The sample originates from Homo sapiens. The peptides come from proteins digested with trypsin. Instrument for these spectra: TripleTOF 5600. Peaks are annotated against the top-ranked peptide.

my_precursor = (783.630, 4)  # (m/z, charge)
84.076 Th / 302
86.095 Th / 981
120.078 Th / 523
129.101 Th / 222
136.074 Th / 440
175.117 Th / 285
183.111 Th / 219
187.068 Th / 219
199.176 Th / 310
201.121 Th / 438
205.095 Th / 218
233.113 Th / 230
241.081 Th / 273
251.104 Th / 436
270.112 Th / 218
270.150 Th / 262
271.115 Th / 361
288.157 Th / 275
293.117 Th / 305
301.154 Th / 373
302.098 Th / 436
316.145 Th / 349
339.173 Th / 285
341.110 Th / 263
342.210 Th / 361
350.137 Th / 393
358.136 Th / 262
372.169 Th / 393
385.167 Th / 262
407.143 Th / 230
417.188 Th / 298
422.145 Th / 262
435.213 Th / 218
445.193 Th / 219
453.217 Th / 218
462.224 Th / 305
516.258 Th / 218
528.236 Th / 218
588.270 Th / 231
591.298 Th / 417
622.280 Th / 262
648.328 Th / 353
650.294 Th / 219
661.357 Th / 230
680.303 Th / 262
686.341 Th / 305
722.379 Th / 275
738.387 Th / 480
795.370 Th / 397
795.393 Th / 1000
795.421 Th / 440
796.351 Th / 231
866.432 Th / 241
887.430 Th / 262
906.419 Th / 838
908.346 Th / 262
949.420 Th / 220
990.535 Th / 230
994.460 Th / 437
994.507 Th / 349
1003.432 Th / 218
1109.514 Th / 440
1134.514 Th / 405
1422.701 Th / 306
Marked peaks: 591.298 = y5, 795.393 = y7 +GF, 462.224 = y8^2 +Q, 1109.514 = y10 +DA, 1422.701 = y13 +SLL, 301.154 = b3 +GKD, 908.346 = b8, 1134.514 = b10 +LL, 129.101 = y1-H2O, 906.419 = y8-NH3, 453.217 = y8-H2O^2, 1003.432 = b9-H2O, 288.157 = internal SSI, 302.098 = internal DGE, 445.193 = internal SDLE, 86.095 = imm. L/I, 136.074 = imm. Y
ID: GKDGEYEELLNSSSISSLLDAQGFSDLEK - strong, 90%
Formula: C134H211N33O53 | Calculated monoisotopic mass: 3130.4830 Da | Matched intensity: 34% | Bonds covered: 8 of 28 | Protein's organism: Homo sapiens | Measured neutral mass: 3130.491 Da | Order taken from the database: G1-D3, G4-E8, N11-S16, S17-L19, D20-A21, G23-F24, S25-K29